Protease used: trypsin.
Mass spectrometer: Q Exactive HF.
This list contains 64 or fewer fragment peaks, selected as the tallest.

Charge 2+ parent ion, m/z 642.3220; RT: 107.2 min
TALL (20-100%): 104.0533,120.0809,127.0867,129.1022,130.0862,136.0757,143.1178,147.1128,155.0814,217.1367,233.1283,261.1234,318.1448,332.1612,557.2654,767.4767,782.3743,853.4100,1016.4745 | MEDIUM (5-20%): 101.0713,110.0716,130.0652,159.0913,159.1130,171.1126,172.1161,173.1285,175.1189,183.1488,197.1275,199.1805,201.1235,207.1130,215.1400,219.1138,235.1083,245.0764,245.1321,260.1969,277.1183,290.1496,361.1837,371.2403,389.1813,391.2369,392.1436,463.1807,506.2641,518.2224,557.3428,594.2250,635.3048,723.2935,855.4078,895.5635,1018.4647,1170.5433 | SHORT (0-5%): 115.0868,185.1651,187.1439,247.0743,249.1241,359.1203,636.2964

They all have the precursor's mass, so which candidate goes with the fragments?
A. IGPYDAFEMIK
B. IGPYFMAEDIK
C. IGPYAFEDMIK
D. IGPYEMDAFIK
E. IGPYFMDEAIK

IGPYAFEDMIK, labeled C.

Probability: 0.99
Annotation: internal-PY-CO (233.1283); Imm-F (120.0809); Imm-Y (136.0757); y7 (853.4100); internal-MI-CO (217.1367); internal-GP-CO (127.0867); y1-H2O (129.1022); internal-GP (155.0814); y8 (1016.4745); y1 (147.1128); y6 (782.3743); internal-PY (261.1234); y1-NH3 (130.0862); a2 (143.1178); internal-GPY (318.1448); Imm-M (104.0533); y9 2+ (557.2654); internal-PYA (332.1612); y2 (260.1969); y4 (506.2641); internal-FED (392.1436); internal-MI (245.1321); y10 (1170.5433); y3 (391.2369); y5 (635.3048); b2 (171.1126); internal-AFED (463.1807); internal-GPYA (389.1813); internal-ED (245.0764); internal-YA-CO (207.1130); internal-YA (235.1083); internal-PYAFED (723.2935); internal-AF (219.1138); internal-FE (277.1183); internal-FE-CO (249.1241); internal-DM (247.0743)